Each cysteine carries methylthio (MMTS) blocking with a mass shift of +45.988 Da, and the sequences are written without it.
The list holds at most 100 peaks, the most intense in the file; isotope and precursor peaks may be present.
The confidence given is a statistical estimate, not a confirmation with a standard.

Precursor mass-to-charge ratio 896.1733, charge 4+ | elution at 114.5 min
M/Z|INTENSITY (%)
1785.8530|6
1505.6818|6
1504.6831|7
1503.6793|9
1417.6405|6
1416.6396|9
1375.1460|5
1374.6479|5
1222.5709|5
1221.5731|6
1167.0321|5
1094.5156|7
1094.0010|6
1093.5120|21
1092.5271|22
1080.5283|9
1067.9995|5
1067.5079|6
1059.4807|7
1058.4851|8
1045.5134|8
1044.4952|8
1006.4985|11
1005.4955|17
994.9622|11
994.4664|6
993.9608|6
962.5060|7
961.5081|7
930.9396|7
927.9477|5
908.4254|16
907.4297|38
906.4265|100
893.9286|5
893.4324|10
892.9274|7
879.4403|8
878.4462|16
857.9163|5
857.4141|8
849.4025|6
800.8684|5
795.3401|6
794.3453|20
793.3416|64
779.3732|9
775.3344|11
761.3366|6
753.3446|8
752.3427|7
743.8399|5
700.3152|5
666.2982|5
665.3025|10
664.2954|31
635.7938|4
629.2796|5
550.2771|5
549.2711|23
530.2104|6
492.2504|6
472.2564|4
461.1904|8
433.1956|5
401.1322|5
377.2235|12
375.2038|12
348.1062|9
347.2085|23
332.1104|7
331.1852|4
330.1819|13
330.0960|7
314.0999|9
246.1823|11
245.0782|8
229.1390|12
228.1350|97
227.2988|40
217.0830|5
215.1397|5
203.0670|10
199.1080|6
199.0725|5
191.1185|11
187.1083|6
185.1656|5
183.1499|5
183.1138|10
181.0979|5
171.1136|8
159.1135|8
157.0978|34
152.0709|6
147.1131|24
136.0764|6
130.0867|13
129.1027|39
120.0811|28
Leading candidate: GVAFPTCISVNNTVGHFSPLASDESVLEDGDMVK
Confidence: 99%
Mods: only the fixed ones
Chemical formula: C154H241N39O53S3
Mass error: +3.3 ppm
Bond coverage: 15 of 33
From protein: ERBB-3 BINDING PROTEIN 1 (EBP1, Q96327)
Position in protein: 76-109
Species: Arabidopsis thaliana
Neutral mass: 3580.664 Da
Assigned peaks: 147.1131 y1+ +K, 246.1823 y2+ +V, 377.2235 y3+ +M, 492.2504 y4+ +D, 549.2711 y5+ +G, 664.2954 y6+ +D, 793.3416 y7+ +E, 906.4265 y8+ +L, 1005.4955 y9+ +V, 1092.5271 y10+ +S, 1221.5731 y11+ +E, 157.0978 b2+ +GV, 228.1350 b3+ +A, 375.2038 b4+ +F, 472.2564 b5+ +P, 130.0867 y1-NH3+, 775.3344 y7-H2O+, 1058.4851 y20-NH3++, 129.1027 a2+, 347.2085 a4+, 159.1135 internal-SV-CO, 171.1136 internal-VA, 181.0979 internal-PT-H2O, 187.1083 internal-SV, 199.0725 internal-ES-H2O, 199.1080 internal-PT, 203.0670 internal-SD, 217.0830 internal-ES, 245.0782 internal-DE, 314.0999 internal-SDE-H2O, 330.0960 internal-PTC-H2O, 332.1104 internal-SDE, 348.1062 internal-PTC, 461.1904 internal-PTCI, 120.0811 immonium F, 229.1390 b3+ iso1, 550.2771 y5+ iso1, 665.3025 y6+ iso1, 794.3453 y7+ iso1, 907.4297 y8+ iso1, 908.4254 y8+ iso2, 1006.4985 y9+ iso1, 1222.5709 y11+ iso1

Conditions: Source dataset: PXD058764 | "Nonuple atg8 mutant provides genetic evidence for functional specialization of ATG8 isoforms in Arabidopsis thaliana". The sample was prepared from Arabidopsis thaliana. The peptides result from digestion with trypsin. Recorded with HCD fragmentation (instrument: Orbitrap Exploris 480).